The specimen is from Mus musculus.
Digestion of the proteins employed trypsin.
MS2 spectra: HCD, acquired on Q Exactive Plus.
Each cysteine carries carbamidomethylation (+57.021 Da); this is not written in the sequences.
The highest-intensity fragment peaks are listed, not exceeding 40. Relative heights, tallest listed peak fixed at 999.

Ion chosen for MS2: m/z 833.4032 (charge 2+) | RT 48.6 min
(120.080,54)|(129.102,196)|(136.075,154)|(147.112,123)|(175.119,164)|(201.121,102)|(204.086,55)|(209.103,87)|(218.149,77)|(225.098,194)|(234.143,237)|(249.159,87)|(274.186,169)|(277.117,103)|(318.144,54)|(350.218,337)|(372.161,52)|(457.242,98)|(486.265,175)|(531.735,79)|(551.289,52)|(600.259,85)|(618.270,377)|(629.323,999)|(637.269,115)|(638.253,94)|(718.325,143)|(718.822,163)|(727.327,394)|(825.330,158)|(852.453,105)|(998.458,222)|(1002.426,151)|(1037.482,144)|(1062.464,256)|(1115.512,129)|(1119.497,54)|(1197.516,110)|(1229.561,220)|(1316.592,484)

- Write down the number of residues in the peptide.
  A total of 14 residues.

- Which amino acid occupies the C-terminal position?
  R (arginine).

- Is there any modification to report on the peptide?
  No reportable modification.

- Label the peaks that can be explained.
  629.323 -> y5; 1316.592 -> y11; 727.327 -> y12++; 350.218 -> b3; 1229.561 -> y10; 225.098 -> HS internal; 274.186 -> y2; 175.119 -> y1; 718.822 -> y12-NH3++; 1002.426 -> y8; 1037.482 -> b9; 718.325 -> y12-H2O++; 1115.512 -> y9; 551.289 -> b5

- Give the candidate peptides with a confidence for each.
  LVHSNLEEDPEEVR (good)

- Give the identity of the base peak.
  The peak at m/z 629.323 is the ion y5, which here means the last 5 residues (PEEVR), charge 1+.

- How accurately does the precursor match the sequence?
  The m/z should be 833.4076 in theory, so the error is -5.2 ppm.